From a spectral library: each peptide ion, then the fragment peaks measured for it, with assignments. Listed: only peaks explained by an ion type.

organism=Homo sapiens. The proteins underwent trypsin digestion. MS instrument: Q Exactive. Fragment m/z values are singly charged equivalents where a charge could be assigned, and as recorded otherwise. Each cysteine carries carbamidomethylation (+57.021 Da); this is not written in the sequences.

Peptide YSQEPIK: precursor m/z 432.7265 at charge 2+
101.071 5 immonium Q
102.055 2 immonium E
129.102 14 y1-18
130.086 9 y1-17
136.076 100 immonium Y
147.113 14 y1
183.150 8 int(PI-28)
211.144 4 int(PI)
216.098 4 int(SQ)
223.108 14 a2
251.103 3 b2
258.109 1 int(QE)
260.197 3 y2
339.238 1 y3-18
345.141 2 int(SQE)
357.250 28 y3
468.283 6 y4-18
486.292 2 y4
596.343 2 y5-18
597.327 6 y5-17
614.353 3 y5
683.370 1 y6-18
701.383 27 y6
Estimated probability: 99%

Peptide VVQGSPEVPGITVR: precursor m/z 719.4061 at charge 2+
101.071 30 immonium Q
102.056 5 immonium E
155.082 4 int(PG)
157.097 2 int(SP-28)
158.093 2 y1-17
169.134 3 int(VP-28)
171.150 35 a2
173.129 5 int(TV-28)
175.120 19 y1
185.093 2 int(SP)
186.088 19 int(QG)
187.144 3 int(IT-28)
197.129 6 int(VP)
199.108 3 int(PE-28)
199.145 17 b2
201.124 5 int(TV)
215.140 4 int(IT)
227.102 20 int(PE)
228.135 10 int(VQ)
255.109 12 int(QGS-18)
273.120 12 int(QGS)
285.156 3 int(VQG)
326.170 14 int(PEV)
327.203 6 b3
369.214 2 int(PGIT)
372.188 5 int(VQGS)
375.237 6 y3
384.226 3 b4
453.250 3 b5-18
545.335 3 y5
625.365 2 y6-17
642.394 76 y6
741.463 20 y7
870.504 4 y8
967.557 100 y9
1054.587 11 y10
1093.591 3 y11-18
1111.611 33 y11
1221.658 18 y12-18
1222.644 5 y12-17
1239.658 4 y12
Estimated probability: 99%

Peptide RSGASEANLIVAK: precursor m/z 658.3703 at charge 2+
102.056 11 immonium E
112.087 7 immonium R-17
129.103 66 y1-18
130.087 20 y1-17
147.113 44 y1
200.140 10 y2-18
201.124 16 y2-17
218.150 37 y2
317.219 25 y3
341.218 4 int(NLI)
588.272 11 b6
756.330 4 b8-17
773.354 67 b8
858.447 6 a9
869.413 7 b9-17
886.438 100 b9
971.524 18 a10
999.521 42 b10
1070.597 15 a11
1098.590 20 b11
1169.616 10 b12
Estimated probability: 99%